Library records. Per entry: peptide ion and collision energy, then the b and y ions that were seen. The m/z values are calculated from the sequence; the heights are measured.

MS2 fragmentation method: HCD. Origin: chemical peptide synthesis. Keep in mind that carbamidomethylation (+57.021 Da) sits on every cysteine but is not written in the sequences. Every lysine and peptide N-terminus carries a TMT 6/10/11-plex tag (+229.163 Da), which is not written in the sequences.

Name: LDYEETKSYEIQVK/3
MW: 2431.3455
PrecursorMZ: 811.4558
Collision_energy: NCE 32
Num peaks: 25
343.2543 26 b1
376.2757 61 y1
458.2812 90 b2
475.3441 29 y2
603.4027 45 y3
621.3445 10 b3
669.3713 32 b7++
712.8873 26 b8++
716.4868 45 y4
726.9449 13 y8++
750.3871 23 b4
777.4688 45 y9++
794.4189 29 b9++
841.9901 29 y10++
845.5294 23 y5
858.9402 90 b10++
879.4297 26 b5
906.5114 19 y11++
915.4823 48 b11++
979.5116 71 b12++
988.0430 100 y12++
1008.5927 19 y6
1029.0458 32 b13++
1045.5565 52 y13++
1095.6248 26 y7

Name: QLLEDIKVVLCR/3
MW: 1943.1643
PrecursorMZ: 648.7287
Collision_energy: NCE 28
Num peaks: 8
175.1190 4 y1
558.8599 100 y7++
616.3734 8 y8++
649.9078 4 b7++
699.4421 4 b8++
748.9763 8 b9++
828.4664 25 b5
885.5336 8 b11++

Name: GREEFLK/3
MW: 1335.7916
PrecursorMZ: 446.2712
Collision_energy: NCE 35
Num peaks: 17
222.1500 18 b2++
245.1835 2 y2++
286.6713 11 b3++
287.1917 4 b1
351.1926 37 b4++
376.2757 100 y1
424.7268 11 b5++
443.2928 2 b2
481.2689 9 b6++
489.3598 62 y2
572.3354 4 b3
636.4282 31 y3
701.3780 4 b4
765.4708 10 y4
848.4464 5 b5
894.5134 6 y5
961.5305 5 b6

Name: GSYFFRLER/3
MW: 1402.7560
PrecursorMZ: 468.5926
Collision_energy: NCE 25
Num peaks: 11
175.1190 55 y1
304.1616 7 y2
360.7112 5 y5++
374.2237 11 b2
417.2456 18 y3
494.2661 14 b6++
537.2870 57 b3
550.8082 7 b7++
615.3295 100 b8++
684.3555 32 b4
831.4238 5 b5

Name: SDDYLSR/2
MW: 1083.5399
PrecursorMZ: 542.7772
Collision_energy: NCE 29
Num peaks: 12
175.1190 29 y1
262.1510 2 y2
317.2022 2 b1
375.2350 1 y3
432.2292 25 b2
538.2984 100 y4
547.2561 98 b3
653.3253 28 y5
710.3195 25 b4
768.3522 4 y6
823.4035 33 b5
910.4355 20 b6